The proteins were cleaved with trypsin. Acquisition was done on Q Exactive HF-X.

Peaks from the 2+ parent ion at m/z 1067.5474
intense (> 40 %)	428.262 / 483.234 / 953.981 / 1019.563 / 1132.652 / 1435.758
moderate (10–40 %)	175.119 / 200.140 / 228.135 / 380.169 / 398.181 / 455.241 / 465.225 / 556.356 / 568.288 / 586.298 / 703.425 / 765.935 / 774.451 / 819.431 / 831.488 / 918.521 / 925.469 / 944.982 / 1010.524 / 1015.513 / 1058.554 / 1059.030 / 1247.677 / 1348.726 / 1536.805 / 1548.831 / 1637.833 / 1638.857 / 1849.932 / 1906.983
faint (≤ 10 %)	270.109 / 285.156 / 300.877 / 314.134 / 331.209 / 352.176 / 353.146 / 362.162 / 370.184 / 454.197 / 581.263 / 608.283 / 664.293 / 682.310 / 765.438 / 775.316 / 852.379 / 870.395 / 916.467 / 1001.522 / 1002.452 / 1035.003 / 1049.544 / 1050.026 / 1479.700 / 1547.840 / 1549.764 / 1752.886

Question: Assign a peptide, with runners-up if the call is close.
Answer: NLGPN(deam)TTSTN(deam)ITSGAFKPGVR 98%

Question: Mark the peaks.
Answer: 175.12 = y1+, 331.21 = y3+, 428.26 = y4+, 556.36 = y5+, 703.43 = y6+, 831.49 = y8+, 918.52 = y9+, 1019.56 = y10+, 1132.65 = y11+, 1247.68 = y12+, 1348.73 = y13+, 1435.76 = y14+, 1536.81 = y15+, 819.43 = y16++, 1752.89 = y17+, 1849.93 = y18+, 925.47 = y18++, 953.98 = y19++, 1010.52 = y20++, 228.14 = b2+, 285.16 = b3+, 916.47 = y18-H2O++, 944.98 = y19-H2O++, 1001.52 = y20-H2O++, 581.26 = b6-NH3+, 682.31 = b7-NH3+, 870.40 = b9-NH3+, 200.14 = a2+, 1059.03 = parent-NH3++, 270.11 = int(GPN(deam)), 314.13 = int(PN(deam)T)

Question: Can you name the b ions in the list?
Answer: b2 and b3.

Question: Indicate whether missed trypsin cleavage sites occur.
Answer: No missed cleavages.